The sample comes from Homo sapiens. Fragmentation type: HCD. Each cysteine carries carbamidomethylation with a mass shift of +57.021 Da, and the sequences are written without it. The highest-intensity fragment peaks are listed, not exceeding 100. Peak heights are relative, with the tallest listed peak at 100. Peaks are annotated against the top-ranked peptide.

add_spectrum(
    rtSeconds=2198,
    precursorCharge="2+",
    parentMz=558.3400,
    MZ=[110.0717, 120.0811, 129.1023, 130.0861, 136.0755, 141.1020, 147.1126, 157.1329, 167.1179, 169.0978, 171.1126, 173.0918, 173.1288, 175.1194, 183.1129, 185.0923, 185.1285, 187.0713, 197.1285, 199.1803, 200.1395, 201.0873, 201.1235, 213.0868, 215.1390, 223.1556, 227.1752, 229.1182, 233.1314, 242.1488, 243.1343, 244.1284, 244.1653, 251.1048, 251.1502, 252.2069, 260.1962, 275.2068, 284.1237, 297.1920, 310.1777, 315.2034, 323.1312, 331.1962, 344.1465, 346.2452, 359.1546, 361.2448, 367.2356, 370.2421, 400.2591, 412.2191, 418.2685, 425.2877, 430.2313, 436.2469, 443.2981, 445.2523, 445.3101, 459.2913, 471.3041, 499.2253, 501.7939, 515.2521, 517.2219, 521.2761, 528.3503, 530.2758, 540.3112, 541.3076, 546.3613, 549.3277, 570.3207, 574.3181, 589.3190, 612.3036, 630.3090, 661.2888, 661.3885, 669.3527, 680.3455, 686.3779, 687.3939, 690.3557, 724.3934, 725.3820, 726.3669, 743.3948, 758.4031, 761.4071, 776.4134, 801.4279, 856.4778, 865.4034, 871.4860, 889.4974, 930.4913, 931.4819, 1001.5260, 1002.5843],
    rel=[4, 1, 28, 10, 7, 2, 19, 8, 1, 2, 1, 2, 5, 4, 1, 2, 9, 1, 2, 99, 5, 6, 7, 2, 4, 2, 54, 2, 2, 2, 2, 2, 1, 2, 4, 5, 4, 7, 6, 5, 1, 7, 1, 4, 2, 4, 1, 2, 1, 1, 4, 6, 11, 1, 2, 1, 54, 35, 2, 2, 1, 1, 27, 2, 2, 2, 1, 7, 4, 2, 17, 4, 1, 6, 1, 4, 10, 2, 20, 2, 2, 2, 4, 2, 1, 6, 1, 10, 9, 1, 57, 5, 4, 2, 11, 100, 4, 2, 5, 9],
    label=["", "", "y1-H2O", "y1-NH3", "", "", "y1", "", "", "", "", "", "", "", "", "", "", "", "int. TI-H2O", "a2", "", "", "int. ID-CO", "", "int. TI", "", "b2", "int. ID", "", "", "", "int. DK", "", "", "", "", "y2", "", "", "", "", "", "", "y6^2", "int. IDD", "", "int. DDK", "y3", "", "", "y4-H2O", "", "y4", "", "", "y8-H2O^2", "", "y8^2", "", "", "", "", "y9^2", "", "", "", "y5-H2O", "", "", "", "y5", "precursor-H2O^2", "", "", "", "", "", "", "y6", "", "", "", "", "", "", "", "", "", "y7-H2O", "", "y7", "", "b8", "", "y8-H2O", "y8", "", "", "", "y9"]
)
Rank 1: LLIDDKGTIK
Probability correct: 99%
PTMs: none
Precursor error: +5.1 ppm
Matched intensity: 66%
Organism: Homo sapiens
Residues whose order the peaks leave open: none